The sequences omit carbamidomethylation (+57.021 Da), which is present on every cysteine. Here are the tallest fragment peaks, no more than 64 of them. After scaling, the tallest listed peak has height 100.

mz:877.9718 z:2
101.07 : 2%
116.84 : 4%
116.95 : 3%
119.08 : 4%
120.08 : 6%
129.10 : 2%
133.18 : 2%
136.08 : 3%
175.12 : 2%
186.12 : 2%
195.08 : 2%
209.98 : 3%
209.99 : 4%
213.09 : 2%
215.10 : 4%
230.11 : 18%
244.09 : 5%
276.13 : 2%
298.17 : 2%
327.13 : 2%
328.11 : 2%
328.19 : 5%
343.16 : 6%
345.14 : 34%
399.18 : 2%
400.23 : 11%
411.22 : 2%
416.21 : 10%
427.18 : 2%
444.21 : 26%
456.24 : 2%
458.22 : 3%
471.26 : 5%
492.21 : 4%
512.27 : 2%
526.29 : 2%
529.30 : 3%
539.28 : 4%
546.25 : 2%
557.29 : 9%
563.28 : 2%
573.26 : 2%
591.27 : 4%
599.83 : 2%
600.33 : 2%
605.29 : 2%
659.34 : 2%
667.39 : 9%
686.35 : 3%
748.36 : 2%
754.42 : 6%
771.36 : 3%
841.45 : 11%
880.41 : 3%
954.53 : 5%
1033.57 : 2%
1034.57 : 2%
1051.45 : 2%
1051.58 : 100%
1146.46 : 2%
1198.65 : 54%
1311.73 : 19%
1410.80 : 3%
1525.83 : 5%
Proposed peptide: TQDVIFPLSSPVAPAGR, probability 99%
Chemical formula: C79H127N21O24
Share of listed intensity explained: 85%
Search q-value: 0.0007
Precursor neutral mass: 1753.929 Da
Residues whose order the peaks leave open: T1-Q2, P11-V12, P14-G16
What each peak is:
imm(Q) 101.07
imm(F) 120.08
y1 175.12
b2-NH3 213.09
int(DV) 215.10
b2 230.11
int(QD) 244.09
int(PLS) 298.17
b3-H2O 327.13
b3-NH3 328.11
int(DVI) 328.19
int(QDV) 343.16
b3 345.14
y4 400.23
a4 416.21
b4-NH3 427.18
b4 444.21
int(QDVI) 456.24
y5 471.26
y11^2+ 526.29
a5 529.30
b5-H2O 539.28
b5 557.29
y12^2+ 599.83
y12^2+ M+1 600.33
y7 667.39
b6-H2O 686.35
y8 754.42
y9 841.45
y10 954.53
y11-H2O 1033.57
y11-NH3 1034.57
y11 1051.58
y12 1198.65
y13 1311.73
y14 1410.80
y15 1525.83

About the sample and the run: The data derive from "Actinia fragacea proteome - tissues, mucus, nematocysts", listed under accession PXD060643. The sample comes from Actinia fragacea. Conditions of this sample: extract: SDT buffer protein extract, trypsin digest. Enzymatic digestion was performed using trypsin. The peptide ions were fragmented by HCD; the mass spectrometer was Q Exactive HF.